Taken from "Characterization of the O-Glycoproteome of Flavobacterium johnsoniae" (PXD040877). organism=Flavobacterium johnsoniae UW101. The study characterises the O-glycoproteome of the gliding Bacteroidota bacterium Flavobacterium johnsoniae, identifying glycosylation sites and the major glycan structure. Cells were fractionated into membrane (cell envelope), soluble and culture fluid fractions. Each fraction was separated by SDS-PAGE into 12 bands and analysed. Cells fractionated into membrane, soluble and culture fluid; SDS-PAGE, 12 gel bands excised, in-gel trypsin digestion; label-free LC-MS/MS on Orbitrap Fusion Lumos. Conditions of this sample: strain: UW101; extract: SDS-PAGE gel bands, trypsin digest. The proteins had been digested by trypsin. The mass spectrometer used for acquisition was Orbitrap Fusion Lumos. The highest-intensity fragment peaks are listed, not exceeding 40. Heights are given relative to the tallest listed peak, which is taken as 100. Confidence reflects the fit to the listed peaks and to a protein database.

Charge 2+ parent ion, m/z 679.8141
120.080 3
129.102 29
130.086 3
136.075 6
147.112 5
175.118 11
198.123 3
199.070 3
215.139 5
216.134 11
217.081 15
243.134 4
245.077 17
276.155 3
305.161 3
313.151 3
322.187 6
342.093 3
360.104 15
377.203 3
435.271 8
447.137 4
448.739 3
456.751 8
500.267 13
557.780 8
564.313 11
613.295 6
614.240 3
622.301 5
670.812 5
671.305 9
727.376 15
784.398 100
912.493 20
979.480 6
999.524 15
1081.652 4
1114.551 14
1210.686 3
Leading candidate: DEDSKGYEIFR - 0.99
Chemical formula: C59H87N15O22 | Calculated mass: 1357.6150 Da | Error: -1.0 ppm | Cleavages seen: 10 of 10 | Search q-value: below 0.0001 | Source protein: 3-methyl-2-oxobutanoate dehydrogenase (2-methylpropanoyl-transferring) (Fjoh_4512, A5FBA2) | Protein positions: 243-253 | Taxon: Flavobacterium johnsoniae | Observed mass: 1357.614 Da | Residues the ladder does not order: none
Peak assignments: 175.118 is y1 | 322.187 is y2 | 435.271 is y3 | 564.313 is y4 | 727.376 is y5 | 784.398 is y6 | 912.493 is y7 | 456.751 is y7 2+ | 999.524 is y8 | 500.267 is y8 2+ | 1114.551 is y9 | 557.780 is y9 2+ | 622.301 is y10 2+ | 245.077 is b2 | 360.104 is b3 | 447.137 is b4 | 305.161 is y2-NH3 | 613.295 is y10-H2O 2+ | 342.093 is b3-H2O | 614.240 is b6-H2O | 217.081 is a2 | 670.812 is parent-H2O 2+ | 671.305 is parent-NH3 2+ | 198.123 is internal-SK-H2O | 215.139 is internal-EI-CO | 216.134 is internal-SK | 243.134 is internal-EI | 120.080 is Imm-F | 136.075 is Imm-Y